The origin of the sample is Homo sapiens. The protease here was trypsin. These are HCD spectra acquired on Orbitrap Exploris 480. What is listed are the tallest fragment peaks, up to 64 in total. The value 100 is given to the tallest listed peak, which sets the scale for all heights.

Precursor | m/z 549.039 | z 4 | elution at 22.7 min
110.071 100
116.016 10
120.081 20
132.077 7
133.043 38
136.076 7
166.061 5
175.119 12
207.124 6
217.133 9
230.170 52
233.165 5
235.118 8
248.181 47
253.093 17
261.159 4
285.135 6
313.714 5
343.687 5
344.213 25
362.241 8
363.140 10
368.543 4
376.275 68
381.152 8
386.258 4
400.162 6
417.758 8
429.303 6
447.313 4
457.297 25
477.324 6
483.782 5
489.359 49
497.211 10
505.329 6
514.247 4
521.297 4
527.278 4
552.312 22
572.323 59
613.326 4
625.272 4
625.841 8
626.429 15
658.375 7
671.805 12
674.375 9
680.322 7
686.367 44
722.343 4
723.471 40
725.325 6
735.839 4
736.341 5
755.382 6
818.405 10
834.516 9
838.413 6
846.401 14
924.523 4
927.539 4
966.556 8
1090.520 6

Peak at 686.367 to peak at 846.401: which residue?
Taking the difference yields 160.034, in agreement with cysteine (C) with carbamidomethylation, residue mass 160.031.

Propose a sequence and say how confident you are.
[TMT6plex]-NLDNC[Carbamidomethyl]PFHDQPHLK[TMT6plex]
Conf.: 0.99

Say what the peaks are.
110.07 is imm H, 120.08 is imm F, 133.04 is imm C(cam), 207.12 is internal-PH-CO, 230.17 is intact tag, 235.12 is internal-PH, 253.09 is internal-HD, 285.14 is internal-FH, 313.71 is y3²⁺, 344.21 is b1, 362.24 is y4²⁺, 368.54 is y7³⁺, 376.28 is y1, 381.15 is internal-HDQ, 400.16 is internal-FHD, 417.76 is y5-NH3²⁺, 429.30 is a2, 457.30 is b2, 483.78 is y6²⁺, 489.36 is y2, 497.21 is internal-PFHD, 552.31 is y7²⁺, 572.32 is b3, 625.27 is internal-PFHDQ, 625.84 is y8²⁺, 658.38 is a4, 671.81 is b9²⁺, 674.38 is y9²⁺, 686.37 is b4, 723.47 is y4, 735.84 is b10²⁺, 736.34 is b10²⁺+i, 818.41 is a5, 846.40 is b5, 966.56 is y6, 1090.52 is b7